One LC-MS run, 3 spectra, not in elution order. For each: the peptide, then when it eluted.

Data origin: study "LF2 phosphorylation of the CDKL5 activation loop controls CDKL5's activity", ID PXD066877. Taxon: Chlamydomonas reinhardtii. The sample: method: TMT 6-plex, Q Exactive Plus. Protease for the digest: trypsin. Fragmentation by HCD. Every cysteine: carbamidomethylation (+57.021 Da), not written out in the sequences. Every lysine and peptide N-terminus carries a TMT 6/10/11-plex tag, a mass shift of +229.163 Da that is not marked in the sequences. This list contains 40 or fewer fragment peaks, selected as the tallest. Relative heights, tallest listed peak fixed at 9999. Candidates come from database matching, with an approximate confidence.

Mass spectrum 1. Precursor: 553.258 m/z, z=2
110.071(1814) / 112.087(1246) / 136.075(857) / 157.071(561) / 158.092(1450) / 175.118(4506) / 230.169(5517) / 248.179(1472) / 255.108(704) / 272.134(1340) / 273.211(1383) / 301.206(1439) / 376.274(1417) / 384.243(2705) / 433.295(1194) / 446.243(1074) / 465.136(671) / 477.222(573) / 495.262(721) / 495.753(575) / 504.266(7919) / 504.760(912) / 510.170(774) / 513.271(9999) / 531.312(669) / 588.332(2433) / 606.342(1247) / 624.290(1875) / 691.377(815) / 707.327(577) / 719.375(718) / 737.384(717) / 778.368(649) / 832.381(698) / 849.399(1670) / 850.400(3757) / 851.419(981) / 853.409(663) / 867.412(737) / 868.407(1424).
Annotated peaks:
- 112.087: imm(R-NH3)
- 158.092: y1-NH3
- 175.118: y1
- 230.169: whole tag
- 272.134: y2-NH3
- 273.211: a1
- 301.206: b1
- 384.243: b2-H3PO4
- 477.222: y4
- 504.266: precursor-H3PO4^2
- 531.312: b3-H3PO4
- 588.332: b4-H3PO4
- 624.290: y5
- 707.327: y6-H3PO4
- 719.375: b5-H3PO4
Sequence: AT(ph)FGMNR
Est. probability: 99%
Elution time: 134.7 minutes

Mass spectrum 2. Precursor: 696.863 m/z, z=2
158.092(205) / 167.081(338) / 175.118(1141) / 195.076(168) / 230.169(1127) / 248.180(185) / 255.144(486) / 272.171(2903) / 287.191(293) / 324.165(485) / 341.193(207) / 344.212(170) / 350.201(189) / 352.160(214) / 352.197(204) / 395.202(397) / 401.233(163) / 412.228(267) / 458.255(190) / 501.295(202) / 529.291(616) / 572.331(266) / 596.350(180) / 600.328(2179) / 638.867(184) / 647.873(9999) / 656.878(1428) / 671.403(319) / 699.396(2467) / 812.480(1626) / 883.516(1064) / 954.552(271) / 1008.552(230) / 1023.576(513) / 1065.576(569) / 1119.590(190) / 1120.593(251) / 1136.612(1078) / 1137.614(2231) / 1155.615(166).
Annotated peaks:
- 158.092: y1-NH3
- 175.118: y1
- 230.169: whole tag
- 255.144: y2-NH3
- 272.171: y2
- 287.191: b1
- 341.193: y3-H3PO4
- 344.212: b2
- 401.233: b3
- 412.228: y4-H3PO4
- 458.255: b4
- 501.295: a5
- 529.291: b5
- 572.331: a6
- 596.350: y6-H3PO4
- 600.328: b6
- 647.873: precursor-H3PO4^2
- 671.403: a7
- 699.396: b7
- 812.480: b8
- 883.516: b9
- 954.552: b10
- 1008.552: y12-H3PO4
- 1023.576: b11-H3PO4
Sequence: GGGGAAVLAAS(ph)PR
Est. probability: 99%
Elution time: 120.3 minutes

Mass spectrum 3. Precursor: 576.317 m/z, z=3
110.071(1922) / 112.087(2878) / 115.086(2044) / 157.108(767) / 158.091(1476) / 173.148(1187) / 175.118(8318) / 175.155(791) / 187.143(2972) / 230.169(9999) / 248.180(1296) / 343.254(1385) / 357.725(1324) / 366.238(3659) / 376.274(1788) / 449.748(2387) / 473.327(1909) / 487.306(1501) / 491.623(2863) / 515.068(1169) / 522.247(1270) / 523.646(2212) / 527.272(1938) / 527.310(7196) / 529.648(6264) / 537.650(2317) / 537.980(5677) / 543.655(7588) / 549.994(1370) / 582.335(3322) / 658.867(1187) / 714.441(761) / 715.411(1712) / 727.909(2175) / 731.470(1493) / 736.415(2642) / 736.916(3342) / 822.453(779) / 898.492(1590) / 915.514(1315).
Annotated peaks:
- 112.087: imm(R-NH3)
- 157.108: y1-H2O
- 158.091: y1-NH3
- 175.118: y1
- 230.169: whole tag
- 343.254: b1
- 357.725: b5^2
- 366.238: y4^2
- 449.748: b7-H3PO4^2
- 487.306: b3
- 543.655: precursor-H3PO4^3
- 714.441: b5
- 731.470: y4
- 898.492: b7-H3PO4
- 915.514: y6-H3PO4
Sequence: LGSARS(ph)DKAQR
Est. probability: 99%
Elution time: 83.0 minutes